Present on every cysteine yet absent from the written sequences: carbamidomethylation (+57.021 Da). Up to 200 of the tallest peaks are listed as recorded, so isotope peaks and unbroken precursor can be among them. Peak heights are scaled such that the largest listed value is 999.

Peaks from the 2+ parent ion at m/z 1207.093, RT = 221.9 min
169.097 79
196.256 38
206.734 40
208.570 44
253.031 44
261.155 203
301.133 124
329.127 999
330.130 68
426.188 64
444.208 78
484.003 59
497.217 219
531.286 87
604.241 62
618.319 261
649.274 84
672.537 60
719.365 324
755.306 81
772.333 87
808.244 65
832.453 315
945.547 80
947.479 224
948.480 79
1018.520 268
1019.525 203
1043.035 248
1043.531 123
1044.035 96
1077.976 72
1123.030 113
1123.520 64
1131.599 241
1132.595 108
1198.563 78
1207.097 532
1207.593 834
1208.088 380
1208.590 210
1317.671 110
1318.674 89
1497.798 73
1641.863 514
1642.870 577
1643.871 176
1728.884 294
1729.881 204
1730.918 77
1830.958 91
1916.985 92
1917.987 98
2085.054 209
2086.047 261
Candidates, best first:
1) PACPASTSPLNWLADLTSGNVNK	99%
Elemental formula: C104H165N29O35S | Calculated mass: 2412.1744 Da | Bonds covered: 15 of 22 | Organism: Homo sapiens
Interpreted peaks:
b2: 169.10
y2: 261.16
a3: 301.13
b3: 329.13
b3+i: 330.13
b4: 426.19
int PASTS: 444.21
b5: 497.22
y5: 531.29
y6: 618.32
y7: 719.37
b8: 772.33
y8: 832.45
y9: 947.48
y9+i: 948.48
y10: 1018.52
y10+i: 1019.53
y20²⁺: 1043.04
y20²⁺+i: 1043.53
y20²⁺+2i: 1044.04
y21²⁺: 1123.03
y11: 1131.60
y11+i: 1132.60
prec-NH3²⁺: 1198.56
prec²⁺: 1207.10
prec²⁺+i: 1207.59
prec²⁺+2i: 1208.09
prec²⁺+3i: 1208.59
y12: 1317.67
y12+i: 1318.67
y15: 1641.86
y15+i: 1642.87
y15+2i: 1643.87
y16: 1728.88
y16+i: 1729.88
y18: 1916.99
y18+i: 1917.99
y20: 2085.05
y20+i: 2086.05

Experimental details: The analysed material came from Homo sapiens. The sample: strain: K562; treatment: none (nuclear proteome); extract: nuclear extract, FASP digest; method: label-free, SAX fractionation; fraction: SAX pH 5. Enzymatic digestion was performed using trypsin. Precursor fragmentation: HCD.